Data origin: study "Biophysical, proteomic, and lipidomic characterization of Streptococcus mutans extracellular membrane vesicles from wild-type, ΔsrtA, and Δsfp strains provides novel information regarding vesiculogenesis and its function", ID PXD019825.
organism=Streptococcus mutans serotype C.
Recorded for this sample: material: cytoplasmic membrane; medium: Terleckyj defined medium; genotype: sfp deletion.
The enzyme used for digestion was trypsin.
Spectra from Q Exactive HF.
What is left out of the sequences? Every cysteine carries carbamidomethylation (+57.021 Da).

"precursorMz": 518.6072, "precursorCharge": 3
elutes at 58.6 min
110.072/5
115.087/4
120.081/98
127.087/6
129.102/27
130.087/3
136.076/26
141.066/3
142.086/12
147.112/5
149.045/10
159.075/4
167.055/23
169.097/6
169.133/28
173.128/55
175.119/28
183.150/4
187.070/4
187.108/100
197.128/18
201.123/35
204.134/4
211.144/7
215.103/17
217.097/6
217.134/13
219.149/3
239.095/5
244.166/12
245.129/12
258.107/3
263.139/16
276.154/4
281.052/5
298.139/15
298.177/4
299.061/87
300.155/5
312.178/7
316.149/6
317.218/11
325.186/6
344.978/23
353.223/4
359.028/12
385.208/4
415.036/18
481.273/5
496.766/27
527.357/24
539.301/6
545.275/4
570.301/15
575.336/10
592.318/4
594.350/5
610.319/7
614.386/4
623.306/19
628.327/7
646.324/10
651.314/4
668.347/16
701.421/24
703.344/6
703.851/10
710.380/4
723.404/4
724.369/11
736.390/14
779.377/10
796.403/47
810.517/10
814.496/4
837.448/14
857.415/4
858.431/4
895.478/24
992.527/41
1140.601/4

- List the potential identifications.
  DVTVFPVQENIHR (prob. 99%)

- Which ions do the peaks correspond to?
  * 110.072 = H immonium
* 120.081 = F immonium
* 175.119 = y(1)
* 187.108 = a(2)
* 215.103 = b(2)
* 298.139 = b(3)-H2O
* 312.178 = y(2)
* 316.149 = b(3)
* 325.186 = int PVQ
* 496.766 = y(8)++
* 539.301 = y(4)
* 570.301 = y(9)++
* 668.347 = y(5)
* 779.377 = y(6)-NH3
* 796.403 = y(6)
* 895.478 = y(7)
* 992.527 = y(8)
Further peaks fit a co-eluting peptide: EIKQEIISSPLIGK (3+), giving y(1) 147.112, y(2) 204.134, y(3) 317.218, y(5) 527.357, y(6) 614.386, b(5) 628.327, y(7) 701.421